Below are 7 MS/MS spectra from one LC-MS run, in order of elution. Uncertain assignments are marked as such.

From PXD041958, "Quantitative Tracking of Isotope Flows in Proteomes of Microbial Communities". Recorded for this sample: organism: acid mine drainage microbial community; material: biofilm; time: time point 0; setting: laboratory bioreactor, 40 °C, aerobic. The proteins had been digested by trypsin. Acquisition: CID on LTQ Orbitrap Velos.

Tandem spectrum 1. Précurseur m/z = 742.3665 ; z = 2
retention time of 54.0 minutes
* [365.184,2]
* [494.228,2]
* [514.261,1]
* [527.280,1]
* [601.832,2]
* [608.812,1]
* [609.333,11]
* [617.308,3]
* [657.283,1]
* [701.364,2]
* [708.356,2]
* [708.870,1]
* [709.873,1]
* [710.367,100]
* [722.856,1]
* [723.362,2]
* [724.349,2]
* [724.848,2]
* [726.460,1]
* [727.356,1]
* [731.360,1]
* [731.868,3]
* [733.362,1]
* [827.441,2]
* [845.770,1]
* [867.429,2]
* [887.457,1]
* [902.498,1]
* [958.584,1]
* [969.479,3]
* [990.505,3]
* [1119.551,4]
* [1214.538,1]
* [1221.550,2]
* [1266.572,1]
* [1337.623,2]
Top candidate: LREMSPLYEM[+15.9949]AK (confidence 90%)
Annotated peaks:
* [365.184,2] y3
* [494.228,2] y4
* [514.261,1] unassigned
* [527.280,1] unassigned
* [601.832,2] unassigned
* [608.812,1] unassigned
* [609.333,11] unassigned
* [617.308,3] b5
* [657.283,1] y5
* [701.364,2] unassigned
* [708.356,2] unassigned
* [708.870,1] unassigned
* [709.873,1] unassigned
* [710.367,100] parent-CH4SO++
* [722.856,1] unassigned
* [723.362,2] unassigned
* [724.349,2] unassigned
* [724.848,2] unassigned
* [726.460,1] unassigned
* [727.356,1] unassigned
* [731.360,1] unassigned
* [731.868,3] unassigned
* [733.362,1] parent-H2O++
* [827.441,2] b7
* [845.770,1] unassigned
* [867.429,2] y7
* [887.457,1] unassigned
* [902.498,1] unassigned
* [958.584,1] unassigned
* [969.479,3] unassigned
* [990.505,3] b8
* [1119.551,4] b9
* [1214.538,1] y10
* [1221.550,2] unassigned
* [1266.572,1] b10
* [1337.623,2] b11

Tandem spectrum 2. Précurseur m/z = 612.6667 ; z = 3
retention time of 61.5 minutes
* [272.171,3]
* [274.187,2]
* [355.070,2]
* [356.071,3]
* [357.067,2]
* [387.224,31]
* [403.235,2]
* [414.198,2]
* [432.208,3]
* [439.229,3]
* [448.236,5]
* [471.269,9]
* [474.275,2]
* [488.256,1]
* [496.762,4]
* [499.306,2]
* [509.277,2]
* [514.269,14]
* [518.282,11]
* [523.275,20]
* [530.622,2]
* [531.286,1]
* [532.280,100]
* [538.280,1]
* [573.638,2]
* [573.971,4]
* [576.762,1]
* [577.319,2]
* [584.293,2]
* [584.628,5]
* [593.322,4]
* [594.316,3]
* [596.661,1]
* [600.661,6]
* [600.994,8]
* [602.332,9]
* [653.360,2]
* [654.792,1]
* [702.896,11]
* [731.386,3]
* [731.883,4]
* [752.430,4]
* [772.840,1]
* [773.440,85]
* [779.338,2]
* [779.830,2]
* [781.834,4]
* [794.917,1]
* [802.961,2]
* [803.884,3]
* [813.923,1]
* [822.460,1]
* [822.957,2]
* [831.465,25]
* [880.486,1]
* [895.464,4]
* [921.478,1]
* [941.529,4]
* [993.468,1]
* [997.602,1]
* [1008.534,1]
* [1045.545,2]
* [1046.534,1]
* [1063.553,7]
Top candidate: SSGTVVHLNPAPVSLETK (confidence 99%)
Annotated peaks:
* [272.171,3] unassigned
* [274.187,2] unassigned
* [355.070,2] unassigned
* [356.071,3] unassigned
* [357.067,2] unassigned
* [387.224,31] y7++
* [403.235,2] unassigned
* [414.198,2] b5-H2O
* [432.208,3] b5
* [439.229,3] b9-H2O++
* [448.236,5] b9++
* [471.269,9] y9++
* [474.275,2] unassigned
* [488.256,1] unassigned
* [496.762,4] b10++
* [499.306,2] unassigned
* [509.277,2] unassigned
* [514.269,14] unassigned
* [518.282,11] unassigned
* [523.275,20] b11-H2O++
* [530.622,2] unassigned
* [531.286,1] unassigned
* [532.280,100] b11++
* [538.280,1] unassigned
* [573.638,2] unassigned
* [573.971,4] unassigned
* [576.762,1] unassigned
* [577.319,2] y5
* [584.293,2] unassigned
* [584.628,5] unassigned
* [593.322,4] unassigned
* [594.316,3] unassigned
* [596.661,1] unassigned
* [600.661,6] unassigned
* [600.994,8] unassigned
* [602.332,9] unassigned
* [653.360,2] y12++
* [654.792,1] unassigned
* [702.896,11] y13++
* [731.386,3] unassigned
* [731.883,4] unassigned
* [752.430,4] y14++
* [772.840,1] unassigned
* [773.440,85] y7
* [779.338,2] unassigned
* [779.830,2] unassigned
* [781.834,4] unassigned
* [794.917,1] b16++
* [802.961,2] y15++
* [803.884,3] unassigned
* [813.923,1] unassigned
* [822.460,1] y16-H2O++
* [822.957,2] y16-NH3++
* [831.465,25] y16++
* [880.486,1] unassigned
* [895.464,4] b9
* [921.478,1] unassigned
* [941.529,4] y9
* [993.468,1] unassigned
* [997.602,1] unassigned
* [1008.534,1] unassigned
* [1045.545,2] b11-H2O
* [1046.534,1] b11-NH3
* [1063.553,7] b11

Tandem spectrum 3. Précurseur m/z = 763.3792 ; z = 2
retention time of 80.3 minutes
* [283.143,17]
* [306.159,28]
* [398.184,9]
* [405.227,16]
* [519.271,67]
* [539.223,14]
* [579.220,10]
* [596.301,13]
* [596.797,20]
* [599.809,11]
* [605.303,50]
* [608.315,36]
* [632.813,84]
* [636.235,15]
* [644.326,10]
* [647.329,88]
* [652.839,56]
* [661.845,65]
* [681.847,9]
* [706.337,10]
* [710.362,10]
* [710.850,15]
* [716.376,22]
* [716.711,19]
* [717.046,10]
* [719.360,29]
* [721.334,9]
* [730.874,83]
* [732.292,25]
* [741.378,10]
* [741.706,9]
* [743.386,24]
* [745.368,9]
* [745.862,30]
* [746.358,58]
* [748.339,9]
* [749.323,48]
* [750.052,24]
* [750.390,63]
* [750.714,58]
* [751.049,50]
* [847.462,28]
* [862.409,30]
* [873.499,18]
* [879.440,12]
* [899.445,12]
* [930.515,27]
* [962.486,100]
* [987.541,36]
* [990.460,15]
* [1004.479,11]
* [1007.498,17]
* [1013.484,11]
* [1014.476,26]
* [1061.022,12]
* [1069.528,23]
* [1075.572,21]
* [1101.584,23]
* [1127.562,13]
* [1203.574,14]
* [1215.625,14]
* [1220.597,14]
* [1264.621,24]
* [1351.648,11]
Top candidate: YFNNGGILQNVMR (confidence 99%)
Annotated peaks:
* [283.143,17] a2
* [306.159,28] y2
* [398.184,9] unassigned
* [405.227,16] y3
* [519.271,67] y4
* [539.223,14] b4
* [579.220,10] b5-NH3
* [596.301,13] unassigned
* [596.797,20] unassigned
* [599.809,11] y11-NH3++
* [605.303,50] unassigned
* [608.315,36] y11++
* [632.813,84] unassigned
* [636.235,15] b6-NH3
* [644.326,10] unassigned
* [647.329,88] y5
* [652.839,56] unassigned
* [661.845,65] unassigned
* [681.847,9] y12++
* [706.337,10] unassigned
* [710.362,10] unassigned
* [710.850,15] unassigned
* [716.376,22] unassigned
* [716.711,19] unassigned
* [717.046,10] unassigned
* [719.360,29] unassigned
* [721.334,9] unassigned
* [730.874,83] unassigned
* [732.292,25] unassigned
* [741.378,10] unassigned
* [741.706,9] unassigned
* [743.386,24] y6-NH3
* [745.368,9] unassigned
* [745.862,30] unassigned
* [746.358,58] unassigned
* [748.339,9] b7-H2O
* [749.323,48] b7-NH3
* [750.052,24] unassigned
* [750.390,63] unassigned
* [750.714,58] unassigned
* [751.049,50] unassigned
* [847.462,28] unassigned
* [862.409,30] b8-NH3
* [873.499,18] y7
* [879.440,12] b8
* [899.445,12] unassigned
* [930.515,27] y8
* [962.486,100] unassigned
* [987.541,36] y9
* [990.460,15] b9-NH3
* [1004.479,11] unassigned
* [1007.498,17] b9
* [1013.484,11] unassigned
* [1014.476,26] unassigned
* [1061.022,12] unassigned
* [1069.528,23] unassigned
* [1075.572,21] unassigned
* [1101.584,23] y10
* [1127.562,13] unassigned
* [1203.574,14] b11-NH3
* [1215.625,14] y11
* [1220.597,14] b11
* [1264.621,24] unassigned
* [1351.648,11] b12

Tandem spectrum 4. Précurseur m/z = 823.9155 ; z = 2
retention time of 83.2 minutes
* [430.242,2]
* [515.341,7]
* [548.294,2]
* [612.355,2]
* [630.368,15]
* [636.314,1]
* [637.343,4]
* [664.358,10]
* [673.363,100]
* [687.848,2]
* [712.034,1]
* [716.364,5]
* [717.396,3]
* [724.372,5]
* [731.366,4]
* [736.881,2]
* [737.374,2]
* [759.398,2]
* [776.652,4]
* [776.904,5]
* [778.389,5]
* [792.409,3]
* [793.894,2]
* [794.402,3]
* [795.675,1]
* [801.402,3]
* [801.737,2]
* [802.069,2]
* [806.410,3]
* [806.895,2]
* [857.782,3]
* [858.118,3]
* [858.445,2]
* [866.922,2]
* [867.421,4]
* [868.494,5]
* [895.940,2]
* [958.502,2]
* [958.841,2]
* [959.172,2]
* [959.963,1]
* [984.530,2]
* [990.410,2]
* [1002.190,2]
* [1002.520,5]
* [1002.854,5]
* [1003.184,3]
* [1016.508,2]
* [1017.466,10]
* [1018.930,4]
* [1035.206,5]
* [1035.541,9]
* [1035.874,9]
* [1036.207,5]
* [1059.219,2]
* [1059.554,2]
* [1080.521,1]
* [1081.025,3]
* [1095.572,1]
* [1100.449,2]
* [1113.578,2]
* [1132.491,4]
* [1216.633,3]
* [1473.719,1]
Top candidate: WDPVKEFDDLARR (confidence 80%)
Annotated peaks:
* [430.242,2] unassigned
* [515.341,7] y4
* [548.294,2] unassigned
* [612.355,2] y5-H2O
* [630.368,15] y5
* [636.314,1] unassigned
* [637.343,4] unassigned
* [664.358,10] y11-H2O++
* [673.363,100] y11++
* [687.848,2] unassigned
* [712.034,1] unassigned
* [716.364,5] int(PVKEFD)
* [717.396,3] unassigned
* [724.372,5] unassigned
* [731.366,4] unassigned
* [736.881,2] unassigned
* [737.374,2] unassigned
* [759.398,2] unassigned
* [776.652,4] unassigned
* [776.904,5] unassigned
* [778.389,5] unassigned
* [792.409,3] unassigned
* [793.894,2] unassigned
* [794.402,3] unassigned
* [795.675,1] unassigned
* [801.402,3] unassigned
* [801.737,2] unassigned
* [802.069,2] unassigned
* [806.410,3] unassigned
* [806.895,2] unassigned
* [857.782,3] unassigned
* [858.118,3] unassigned
* [858.445,2] unassigned
* [866.922,2] unassigned
* [867.421,4] unassigned
* [868.494,5] unassigned
* [895.940,2] unassigned
* [958.502,2] unassigned
* [958.841,2] unassigned
* [959.172,2] unassigned
* [959.963,1] unassigned
* [984.530,2] unassigned
* [990.410,2] unassigned
* [1002.190,2] unassigned
* [1002.520,5] unassigned
* [1002.854,5] unassigned
* [1003.184,3] unassigned
* [1016.508,2] unassigned
* [1017.466,10] b8
* [1018.930,4] unassigned
* [1035.206,5] unassigned
* [1035.541,9] unassigned
* [1035.874,9] unassigned
* [1036.207,5] unassigned
* [1059.219,2] unassigned
* [1059.554,2] unassigned
* [1080.521,1] unassigned
* [1081.025,3] unassigned
* [1095.572,1] unassigned
* [1100.449,2] unassigned
* [1113.578,2] unassigned
* [1132.491,4] b9
* [1216.633,3] unassigned
* [1473.719,1] unassigned

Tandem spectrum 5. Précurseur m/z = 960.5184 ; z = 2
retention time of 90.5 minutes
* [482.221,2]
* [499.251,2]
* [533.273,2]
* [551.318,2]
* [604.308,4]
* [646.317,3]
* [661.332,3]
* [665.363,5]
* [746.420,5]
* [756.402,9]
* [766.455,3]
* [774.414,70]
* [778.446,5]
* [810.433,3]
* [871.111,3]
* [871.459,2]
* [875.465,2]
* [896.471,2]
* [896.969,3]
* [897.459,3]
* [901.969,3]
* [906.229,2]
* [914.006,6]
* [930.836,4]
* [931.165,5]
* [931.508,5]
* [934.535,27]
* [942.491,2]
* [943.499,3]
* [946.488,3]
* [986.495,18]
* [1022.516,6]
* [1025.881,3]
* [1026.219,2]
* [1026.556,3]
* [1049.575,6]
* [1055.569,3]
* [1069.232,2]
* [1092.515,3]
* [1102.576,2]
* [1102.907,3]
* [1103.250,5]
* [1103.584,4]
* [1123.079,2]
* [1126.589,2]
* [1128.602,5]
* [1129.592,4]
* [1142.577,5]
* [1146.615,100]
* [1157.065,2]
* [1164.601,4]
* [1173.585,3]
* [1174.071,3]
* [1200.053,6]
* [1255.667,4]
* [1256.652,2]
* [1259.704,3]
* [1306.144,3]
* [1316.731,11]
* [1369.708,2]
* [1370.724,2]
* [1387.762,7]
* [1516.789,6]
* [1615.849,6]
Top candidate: KFQEAGIPDGVLNFVTGK (confidence 99%)
Annotated peaks:
* [482.221,2] unassigned
* [499.251,2] unassigned
* [533.273,2] b4
* [551.318,2] y5
* [604.308,4] b5
* [646.317,3] unassigned
* [661.332,3] b6
* [665.363,5] y6
* [746.420,5] a7
* [756.402,9] b7-H2O
* [766.455,3] unassigned
* [774.414,70] b7
* [778.446,5] y7
* [810.433,3] unassigned
* [871.111,3] unassigned
* [871.459,2] b8
* [875.465,2] unassigned
* [896.471,2] y17++
* [896.969,3] y17++ isotope
* [897.459,3] unassigned
* [901.969,3] unassigned
* [906.229,2] unassigned
* [914.006,6] unassigned
* [930.836,4] unassigned
* [931.165,5] unassigned
* [931.508,5] unassigned
* [934.535,27] y9
* [942.491,2] unassigned
* [943.499,3] unassigned
* [946.488,3] unassigned
* [986.495,18] b9
* [1022.516,6] unassigned
* [1025.881,3] unassigned
* [1026.219,2] unassigned
* [1026.556,3] unassigned
* [1049.575,6] y10
* [1055.569,3] unassigned
* [1069.232,2] unassigned
* [1092.515,3] unassigned
* [1102.576,2] unassigned
* [1102.907,3] unassigned
* [1103.250,5] unassigned
* [1103.584,4] unassigned
* [1123.079,2] unassigned
* [1126.589,2] unassigned
* [1128.602,5] y11-H2O
* [1129.592,4] y11-NH3
* [1142.577,5] b11
* [1146.615,100] y11
* [1157.065,2] unassigned
* [1164.601,4] unassigned
* [1173.585,3] unassigned
* [1174.071,3] unassigned
* [1200.053,6] unassigned
* [1255.667,4] b12
* [1256.652,2] unassigned
* [1259.704,3] y12
* [1306.144,3] unassigned
* [1316.731,11] y13
* [1369.708,2] b13
* [1370.724,2] y14-NH3
* [1387.762,7] y14
* [1516.789,6] b14
* [1615.849,6] b15

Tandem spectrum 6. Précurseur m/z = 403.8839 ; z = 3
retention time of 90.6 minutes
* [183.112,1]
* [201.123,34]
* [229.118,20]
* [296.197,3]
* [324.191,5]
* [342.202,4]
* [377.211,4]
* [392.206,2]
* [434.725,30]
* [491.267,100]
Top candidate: DLLDFFQRR (confidence 90%)
Annotated peaks:
* [183.112,1] unassigned
* [201.123,34] a2
* [229.118,20] b2
* [296.197,3] unassigned
* [324.191,5] b3-H2O
* [342.202,4] b3
* [377.211,4] y5++
* [392.206,2] unassigned
* [434.725,30] y6++
* [491.267,100] y7++

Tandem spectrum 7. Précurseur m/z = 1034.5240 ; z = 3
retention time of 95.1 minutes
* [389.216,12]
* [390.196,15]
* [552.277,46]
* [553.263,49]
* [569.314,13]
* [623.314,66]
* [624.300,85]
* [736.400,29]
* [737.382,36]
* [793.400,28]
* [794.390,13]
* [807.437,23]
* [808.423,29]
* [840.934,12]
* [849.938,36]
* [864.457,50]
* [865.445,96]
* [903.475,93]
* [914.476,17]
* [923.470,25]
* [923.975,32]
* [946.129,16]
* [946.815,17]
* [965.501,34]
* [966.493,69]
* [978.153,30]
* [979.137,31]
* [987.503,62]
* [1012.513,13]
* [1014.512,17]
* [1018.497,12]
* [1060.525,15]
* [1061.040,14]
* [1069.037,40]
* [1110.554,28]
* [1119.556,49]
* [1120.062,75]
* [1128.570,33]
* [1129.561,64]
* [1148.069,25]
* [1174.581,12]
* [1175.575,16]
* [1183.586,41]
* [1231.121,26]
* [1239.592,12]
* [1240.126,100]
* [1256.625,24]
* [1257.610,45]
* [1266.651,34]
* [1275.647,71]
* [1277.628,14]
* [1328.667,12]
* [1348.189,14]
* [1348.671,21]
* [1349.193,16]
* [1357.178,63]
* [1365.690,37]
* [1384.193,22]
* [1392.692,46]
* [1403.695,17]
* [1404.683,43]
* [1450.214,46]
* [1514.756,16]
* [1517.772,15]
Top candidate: ALGMPVSGKTDGDVSVALFQYTGAIAYANGK (confidence 99%)
Annotated peaks:
* [389.216,12] y4
* [390.196,15] unassigned
* [552.277,46] y5
* [553.263,49] unassigned
* [569.314,13] b6
* [623.314,66] y6
* [624.300,85] unassigned
* [736.400,29] y7
* [737.382,36] unassigned
* [793.400,28] b17++
* [794.390,13] unassigned
* [807.437,23] y8
* [808.423,29] unassigned
* [840.934,12] b18-H2O++
* [849.938,36] b18++
* [864.457,50] y9
* [865.445,96] unassigned
* [903.475,93] unassigned
* [914.476,17] b19-H2O++
* [923.470,25] b19++
* [923.975,32] b19++ isotope
* [946.129,16] unassigned
* [946.815,17] unassigned
* [965.501,34] y10
* [966.493,69] unassigned
* [978.153,30] unassigned
* [979.137,31] unassigned
* [987.503,62] b20++
* [1012.513,13] unassigned
* [1014.512,17] y20-NH3++
* [1018.497,12] unassigned
* [1060.525,15] b21-NH3++
* [1061.040,14] unassigned
* [1069.037,40] b21++
* [1110.554,28] y11-H2O
* [1119.556,49] b22++
* [1120.062,75] b22++ isotope
* [1128.570,33] y11
* [1129.561,64] unassigned
* [1148.069,25] b23++
* [1174.581,12] b24-H2O++
* [1175.575,16] unassigned
* [1183.586,41] b24++
* [1231.121,26] b25-H2O++
* [1239.592,12] y12-NH3
* [1240.126,100] b25++
* [1256.625,24] y12
* [1257.610,45] unassigned
* [1266.651,34] b26-H2O++
* [1275.647,71] b26++
* [1277.628,14] unassigned
* [1328.667,12] b14
* [1348.189,14] b27-H2O++
* [1348.671,21] b27-NH3++
* [1349.193,16] unassigned
* [1357.178,63] b27++
* [1365.690,37] unassigned
* [1384.193,22] b28-NH3++
* [1392.692,46] b28++
* [1403.695,17] y13
* [1404.683,43] unassigned
* [1450.214,46] y29-H2O++
* [1514.756,16] b16
* [1517.772,15] unassigned